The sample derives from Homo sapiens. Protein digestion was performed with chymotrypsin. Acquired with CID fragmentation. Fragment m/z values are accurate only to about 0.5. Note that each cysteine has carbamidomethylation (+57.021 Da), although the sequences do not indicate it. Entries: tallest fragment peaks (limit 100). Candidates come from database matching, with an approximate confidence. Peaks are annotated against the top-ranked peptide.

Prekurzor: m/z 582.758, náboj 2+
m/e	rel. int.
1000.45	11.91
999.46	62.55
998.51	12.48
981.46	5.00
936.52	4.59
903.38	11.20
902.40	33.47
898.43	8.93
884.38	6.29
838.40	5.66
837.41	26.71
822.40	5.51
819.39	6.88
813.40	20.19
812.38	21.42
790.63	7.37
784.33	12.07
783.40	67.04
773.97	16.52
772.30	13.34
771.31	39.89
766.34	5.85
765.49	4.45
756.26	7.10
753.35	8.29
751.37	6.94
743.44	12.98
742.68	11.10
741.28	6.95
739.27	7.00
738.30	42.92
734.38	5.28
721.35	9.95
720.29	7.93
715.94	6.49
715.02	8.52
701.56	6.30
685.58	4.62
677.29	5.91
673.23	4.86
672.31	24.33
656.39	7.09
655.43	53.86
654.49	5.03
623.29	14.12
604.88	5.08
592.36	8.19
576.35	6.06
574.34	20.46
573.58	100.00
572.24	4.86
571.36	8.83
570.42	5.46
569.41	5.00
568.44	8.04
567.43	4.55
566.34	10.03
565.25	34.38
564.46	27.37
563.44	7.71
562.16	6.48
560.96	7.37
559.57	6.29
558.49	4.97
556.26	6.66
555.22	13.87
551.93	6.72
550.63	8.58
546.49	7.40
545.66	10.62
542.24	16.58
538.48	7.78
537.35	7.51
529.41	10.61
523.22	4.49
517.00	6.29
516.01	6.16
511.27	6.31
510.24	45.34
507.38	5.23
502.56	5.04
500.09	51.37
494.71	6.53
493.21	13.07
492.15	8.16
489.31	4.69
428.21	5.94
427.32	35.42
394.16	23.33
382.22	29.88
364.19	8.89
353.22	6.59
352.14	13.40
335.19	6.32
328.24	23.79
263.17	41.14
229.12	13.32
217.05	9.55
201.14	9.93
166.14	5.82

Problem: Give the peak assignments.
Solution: 263.17 (y2) | 394.16 (y3) | 493.21 (y4) | 555.22 (b5-H2O) | 573.58 (parent-H2O^2) | 592.36 (y5) | 672.31 (b6) | 673.23 (b6 M+1) | 721.35 (y6) | 753.35 (b7-H2O) | 771.31 (b7) | 772.30 (b7 M+1) | 822.40 (y7) | 884.38 (b8-H2O) | 902.40 (b8) | 903.38 (b8 M+1) | 981.46 (b9-H2O) | 999.46 (b9) | 1000.45 (b9 M+1)

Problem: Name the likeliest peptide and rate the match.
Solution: (-17.03)-QACTEVVMPF
Confidence in the match: 0.99

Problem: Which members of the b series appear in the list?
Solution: b6, b7, b8 and b9.

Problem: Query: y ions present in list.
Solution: y2, y3, y4, y5, y6 and y7.